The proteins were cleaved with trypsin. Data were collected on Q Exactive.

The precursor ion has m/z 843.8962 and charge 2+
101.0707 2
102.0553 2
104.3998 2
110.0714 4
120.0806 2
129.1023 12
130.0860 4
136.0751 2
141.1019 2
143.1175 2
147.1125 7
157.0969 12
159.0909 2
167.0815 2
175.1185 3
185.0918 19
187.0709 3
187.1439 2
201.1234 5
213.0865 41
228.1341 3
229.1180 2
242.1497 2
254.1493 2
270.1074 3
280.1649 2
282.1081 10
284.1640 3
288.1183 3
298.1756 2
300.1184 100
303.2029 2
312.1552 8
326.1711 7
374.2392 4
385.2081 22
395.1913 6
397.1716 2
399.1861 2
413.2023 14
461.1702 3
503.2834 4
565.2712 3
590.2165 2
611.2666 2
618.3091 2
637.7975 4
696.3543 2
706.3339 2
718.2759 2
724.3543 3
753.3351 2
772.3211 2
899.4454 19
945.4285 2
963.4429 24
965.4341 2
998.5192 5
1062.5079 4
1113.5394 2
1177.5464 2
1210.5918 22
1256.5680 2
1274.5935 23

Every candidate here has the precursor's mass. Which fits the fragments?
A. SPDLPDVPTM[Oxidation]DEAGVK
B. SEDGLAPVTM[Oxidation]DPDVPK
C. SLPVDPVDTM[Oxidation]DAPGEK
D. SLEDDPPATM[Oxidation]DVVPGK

A.

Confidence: 99%
Ions assigned:
mz,ion
147.11,y1
303.20,y3
374.24,y4
503.28,y5
618.31,y6
963.44,y9
1062.51,y10
1177.55,y11
1274.59,y12
637.80,y12++
185.09,b2
300.12,b3
413.20,b4
724.35,b7
129.10,y1-H2O
130.09,y1-NH3
899.45,y9-CH4SO
945.43,y9-H2O
998.52,y10-CH4SO
1113.54,y11-CH4SO
1210.59,y12-CH4SO
167.08,b2-H2O
282.11,b3-H2O
395.19,b4-H2O
706.33,b7-H2O
157.10,a2
385.21,a4
696.35,a7
201.12,DL-CO internal
213.09,PD internal
228.13,AGV internal
229.12,DL internal
280.16,VPT-H2O internal
298.18,VPT internal
312.16,PDV internal
326.17,PDL internal
461.17,PTM[Oxidation]D internal
102.06,imm. E